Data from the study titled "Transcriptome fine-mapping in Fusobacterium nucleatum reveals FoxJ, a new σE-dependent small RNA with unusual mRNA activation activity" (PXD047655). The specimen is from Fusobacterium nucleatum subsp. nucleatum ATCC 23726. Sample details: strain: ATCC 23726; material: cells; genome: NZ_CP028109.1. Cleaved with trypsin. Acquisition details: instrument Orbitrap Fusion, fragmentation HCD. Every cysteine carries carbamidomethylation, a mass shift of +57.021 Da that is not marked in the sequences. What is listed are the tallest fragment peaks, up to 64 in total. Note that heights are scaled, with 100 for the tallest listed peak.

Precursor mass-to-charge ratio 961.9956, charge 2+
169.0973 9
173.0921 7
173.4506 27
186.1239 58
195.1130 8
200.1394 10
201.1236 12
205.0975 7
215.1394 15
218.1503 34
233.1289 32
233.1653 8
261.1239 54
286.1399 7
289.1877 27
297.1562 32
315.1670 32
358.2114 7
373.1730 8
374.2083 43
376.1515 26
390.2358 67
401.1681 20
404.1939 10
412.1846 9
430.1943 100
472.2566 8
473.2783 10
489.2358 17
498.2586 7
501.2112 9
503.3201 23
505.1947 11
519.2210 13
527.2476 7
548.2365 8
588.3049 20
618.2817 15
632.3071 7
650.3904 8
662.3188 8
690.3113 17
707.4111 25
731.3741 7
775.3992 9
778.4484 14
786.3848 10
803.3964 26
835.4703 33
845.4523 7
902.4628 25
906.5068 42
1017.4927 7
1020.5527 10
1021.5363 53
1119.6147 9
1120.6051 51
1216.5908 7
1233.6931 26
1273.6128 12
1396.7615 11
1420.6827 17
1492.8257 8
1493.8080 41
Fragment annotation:
  218.1503 y2
  289.1877 y3
  390.2358 y4
  503.3201 y5
  650.3904 y6
  707.4111 y7
  778.4484 y8
  835.4703 y9
  906.5068 y10
  1021.5363 y11
  1120.6051 y12
  1233.6931 y13
  1396.7615 y14
  1493.8080 y15
  186.1239 b2
  315.1670 b3
  430.1943 b4
  527.2476 b5
  690.3113 b6
  803.3964 b7
  902.4628 b8
  1017.4927 b9
  1216.5908 b12
  1273.6128 b13
  1420.6827 b14
  200.1394 y2-H2O
  201.1236 y2-NH3
  169.0973 b2-NH3
  297.1562 b3-H2O
  412.1846 b4-H2O
  662.3188 a6
  775.3992 a7
  173.0921 int(TA)
  205.0975 int(GF)
  215.1394 int(IT)
  233.1289 int(PY-CO)
  261.1239 int(PY)
  286.1399 int(VN[+0.9840]A)
  373.1730 int(KED)
  374.2083 int(PYL)
  376.1515 int(DPY)
  473.2783 int(PYLV)
  489.2358 int(DPYL)
  505.1947 int(EDPY)
  588.3049 int(PYLVN[+0.9840])
Interpretation: GKEDPYLVN[+0.9840]AGAGFITAAK (near certain)
Modifications: deamidation on N9 | Formula: C87H135N21O28 | Calculated mass: 1921.9785 Da | Precursor mass error: -1.0 ppm | Explained intensity: 85% | Backbone bonds with an ion: 16 of 18 | Precursor neutral mass: 1921.977 Da